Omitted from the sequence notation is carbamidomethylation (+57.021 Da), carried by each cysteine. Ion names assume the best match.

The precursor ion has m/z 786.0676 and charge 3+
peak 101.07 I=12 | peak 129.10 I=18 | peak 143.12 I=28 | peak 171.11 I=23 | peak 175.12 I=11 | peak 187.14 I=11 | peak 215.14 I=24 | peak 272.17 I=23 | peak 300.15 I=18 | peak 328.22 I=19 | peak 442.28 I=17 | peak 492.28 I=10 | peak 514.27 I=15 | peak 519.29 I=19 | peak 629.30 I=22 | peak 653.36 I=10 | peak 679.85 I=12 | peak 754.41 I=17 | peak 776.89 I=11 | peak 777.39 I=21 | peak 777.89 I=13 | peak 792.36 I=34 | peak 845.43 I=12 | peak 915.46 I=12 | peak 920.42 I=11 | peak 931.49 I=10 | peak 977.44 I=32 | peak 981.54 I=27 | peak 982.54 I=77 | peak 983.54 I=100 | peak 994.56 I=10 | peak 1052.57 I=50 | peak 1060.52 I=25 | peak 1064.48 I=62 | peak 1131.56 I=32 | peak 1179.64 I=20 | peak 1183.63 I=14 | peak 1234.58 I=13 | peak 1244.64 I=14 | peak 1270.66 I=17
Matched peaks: y1 175.12 | y2 272.17 | y4 514.27 | y5 629.30 | y6 792.36 | y7 920.42 | y8 977.44 | y9 1064.48 | y11 1234.58 | y16++ 915.46 | b2 171.11 | b3 300.15 | b9 994.56 | b11 1179.64 | a2 143.12 | PKEIQG internal 653.36 | Imm-Q 101.07
Top candidate: GLELNPKEIQGISGQYDNQPR
Probability: 99%
Formula: C101H162N30O35
Monoisotopic mass: 2355.1819 Da
Residues the ladder does not order: G1-L2, L4-N5, P6-I9, N18-Q19
Probably co-isolated: TIIIANTSNMPVAAR, charge 2, m/z 786.43; its peaks: b2 215.14 | b3 328.22 | y8 845.43 | y10 1060.52 | y11 1131.56 | y12 1244.64

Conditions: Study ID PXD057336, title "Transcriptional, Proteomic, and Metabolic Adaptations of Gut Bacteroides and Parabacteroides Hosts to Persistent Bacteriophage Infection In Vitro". Peptides were produced with trypsin as the protease. Instrument: Orbitrap Exploris 480, HCD.